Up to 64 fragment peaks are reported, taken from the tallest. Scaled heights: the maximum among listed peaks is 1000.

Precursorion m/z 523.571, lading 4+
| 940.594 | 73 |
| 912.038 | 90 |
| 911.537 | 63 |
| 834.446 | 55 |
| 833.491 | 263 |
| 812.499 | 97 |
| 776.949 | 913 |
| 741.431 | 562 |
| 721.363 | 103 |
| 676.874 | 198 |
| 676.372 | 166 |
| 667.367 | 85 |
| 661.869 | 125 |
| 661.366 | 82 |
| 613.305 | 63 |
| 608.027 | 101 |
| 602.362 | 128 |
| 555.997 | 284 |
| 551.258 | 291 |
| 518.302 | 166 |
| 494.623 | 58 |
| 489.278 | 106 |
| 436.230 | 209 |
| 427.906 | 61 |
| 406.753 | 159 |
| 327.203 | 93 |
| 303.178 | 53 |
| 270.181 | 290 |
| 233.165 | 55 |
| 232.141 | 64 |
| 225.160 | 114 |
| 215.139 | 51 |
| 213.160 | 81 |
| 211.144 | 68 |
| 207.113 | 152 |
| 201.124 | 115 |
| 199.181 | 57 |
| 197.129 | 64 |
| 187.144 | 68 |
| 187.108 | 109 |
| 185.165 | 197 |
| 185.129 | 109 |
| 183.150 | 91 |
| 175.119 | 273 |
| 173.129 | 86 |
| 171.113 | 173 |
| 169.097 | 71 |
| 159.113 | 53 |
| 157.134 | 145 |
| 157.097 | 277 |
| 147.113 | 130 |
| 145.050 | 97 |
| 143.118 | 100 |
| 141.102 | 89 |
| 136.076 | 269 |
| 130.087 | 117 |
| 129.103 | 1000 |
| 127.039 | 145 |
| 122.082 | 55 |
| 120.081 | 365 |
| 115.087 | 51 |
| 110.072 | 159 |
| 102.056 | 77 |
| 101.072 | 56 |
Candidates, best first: {"GVIGVIAGGGRVDKPLLK[Carboxymethyl]AGR": "moderate, 75%"}
Ions assigned: a(2) (129.10); y(15)²⁺ (776.95); y(14)²⁺ (741.43); b(3) (270.18); y(16)³⁺ (556.00); b(2) (157.10); y(1) (175.12); y(16)²⁺ (833.49); VI-CO internal (185.17); IG internal (171.11); y(15)³⁺ (518.30); y(7)²⁺ (406.75); IA-CO internal (157.13); y(5) (602.36); IA internal (185.13); y(4) (489.28); y(18)³⁺ (608.03); IG-CO internal (143.12); y(7) (812.50); b(4) (327.20); PL-CO internal (183.15); y(18)²⁺ M+1 (912.04); VI internal (213.16); y(8) (940.59); PL internal (211.14); y(2) (232.14); y(18)²⁺ (911.54); y(14)³⁺ (494.62); y(3) (303.18)

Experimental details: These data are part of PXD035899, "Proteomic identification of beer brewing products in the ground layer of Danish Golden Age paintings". Sample details: material: painting ground layer (canvas). Enzyme: trypsin. Setup: Q Exactive HF, HCD.